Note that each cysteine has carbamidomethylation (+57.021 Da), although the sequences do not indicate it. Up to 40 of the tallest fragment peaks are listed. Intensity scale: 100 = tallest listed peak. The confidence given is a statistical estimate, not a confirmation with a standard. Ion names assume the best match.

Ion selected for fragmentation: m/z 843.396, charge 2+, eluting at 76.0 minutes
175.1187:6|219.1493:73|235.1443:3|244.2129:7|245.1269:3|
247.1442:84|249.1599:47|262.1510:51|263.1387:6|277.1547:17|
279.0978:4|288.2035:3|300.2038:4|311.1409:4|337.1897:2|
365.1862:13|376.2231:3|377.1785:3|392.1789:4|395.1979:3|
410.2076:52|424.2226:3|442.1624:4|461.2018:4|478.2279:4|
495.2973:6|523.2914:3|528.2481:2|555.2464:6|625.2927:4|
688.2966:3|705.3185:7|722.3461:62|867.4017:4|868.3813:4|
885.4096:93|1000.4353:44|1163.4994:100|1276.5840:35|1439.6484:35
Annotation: y1 175.1187, y2 262.1510, y3 377.1785, y4 478.2279, y5 625.2927, y6 722.3461, y7 885.4096, y8 1000.4353, y9 1163.4994, y10 1276.5840, y11 1439.6484, b2 247.1442, b3 410.2076, b4 523.2914, y2-NH3 245.1269, y4-NH3 461.2018, y6-NH3 705.3185, y7-H2O 867.4017, y7-NH3 868.3813, a2 219.1493, a4 495.2973, int VY-CO 235.1443, int YI-CO 249.1599, int VY 263.1387, int YI 277.1547, int YD 279.0978, int VYI 376.2231, int IYD 392.1789, int YDY 442.1624, int YIYD 555.2464
Top candidate: FVYIYDYPFTDSR, high, 99%
Mods: none | Molecular formula: C82H108N16O23 | Explained intensity: 95% | Cleavages seen: 11 of 12 | Species: Entamoeba histolytica | Order not fixed by the main ion series: F1-V2

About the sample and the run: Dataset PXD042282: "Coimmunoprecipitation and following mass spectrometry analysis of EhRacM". Sampled organism(s): Entamoeba histolytica HM-1:IMSS. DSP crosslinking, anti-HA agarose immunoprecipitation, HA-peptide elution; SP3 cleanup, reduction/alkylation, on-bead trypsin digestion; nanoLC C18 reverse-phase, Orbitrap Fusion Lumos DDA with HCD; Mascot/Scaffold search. Recorded for this sample: strain: HM-1:IMSS; material: trophozoites; genotype: HA-EhRacM overexpression; treatment: DSP crosslinking; medium: BIS medium; extract: anti-HA co-immunoprecipitation eluate. The enzyme used for digestion was trypsin. The mass spectrometer used for acquisition was Orbitrap Fusion Lumos.